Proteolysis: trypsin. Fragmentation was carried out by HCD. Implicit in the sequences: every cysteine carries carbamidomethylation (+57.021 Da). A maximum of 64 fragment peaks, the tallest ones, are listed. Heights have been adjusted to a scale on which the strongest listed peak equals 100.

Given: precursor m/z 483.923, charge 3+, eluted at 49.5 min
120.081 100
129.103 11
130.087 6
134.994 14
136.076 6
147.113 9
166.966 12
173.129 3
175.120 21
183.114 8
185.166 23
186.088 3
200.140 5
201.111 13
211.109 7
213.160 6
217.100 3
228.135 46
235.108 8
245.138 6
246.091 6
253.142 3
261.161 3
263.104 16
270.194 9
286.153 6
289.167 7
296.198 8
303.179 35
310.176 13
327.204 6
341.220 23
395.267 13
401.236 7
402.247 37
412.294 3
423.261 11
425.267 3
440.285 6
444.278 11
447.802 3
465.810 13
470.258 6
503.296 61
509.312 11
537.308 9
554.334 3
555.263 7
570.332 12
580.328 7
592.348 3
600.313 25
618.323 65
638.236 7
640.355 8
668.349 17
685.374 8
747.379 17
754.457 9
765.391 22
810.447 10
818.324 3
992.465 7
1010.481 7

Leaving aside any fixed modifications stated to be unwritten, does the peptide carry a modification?
Nope.

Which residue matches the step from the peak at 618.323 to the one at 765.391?
Observed difference: 147.068. Matching residue: phenylalanine (F). Residue mass: 147.068.

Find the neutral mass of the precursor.
The neutral mass is 1448.747 Da, from (m/z − 1.00728) × 3.

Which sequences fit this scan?
LNLVGGMFDTVQR
Chance of being right: 0.99

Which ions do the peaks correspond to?
120.081 -> imm(F); 175.120 -> y1+; 185.166 -> LV-CO internal; 200.140 -> a2+; 211.109 -> b2-NH3+; 213.160 -> LV internal; 228.135 -> b2+; 235.108 -> FD-CO internal; 246.091 -> GGM internal; 263.104 -> FD internal; 286.153 -> y2-NH3+; 303.179 -> y2+; 327.204 -> NLV internal; 341.220 -> b3+; 402.247 -> y3+; 412.294 -> a4+; 423.261 -> b4-NH3+; 440.285 -> b4+; 503.296 -> y4+; 537.308 -> b6-NH3+; 554.334 -> b6+; 600.313 -> y5-H2O+; 618.323 -> y5+; 668.349 -> b7-NH3+; 685.374 -> b7+; 747.379 -> y6-H2O+; 765.391 -> y6+; 992.465 -> y9-H2O+; 1010.481 -> y9+

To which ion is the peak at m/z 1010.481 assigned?
The peak at m/z 1010.481 comes from y9+, that is, the last 9 residues (GGMFDTVQR), charge 1+.

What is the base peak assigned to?
The identity of the m/z 120.081 peak is imm(F): the immonium ion of phenylalanine.

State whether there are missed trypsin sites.
Missed cleavages: none.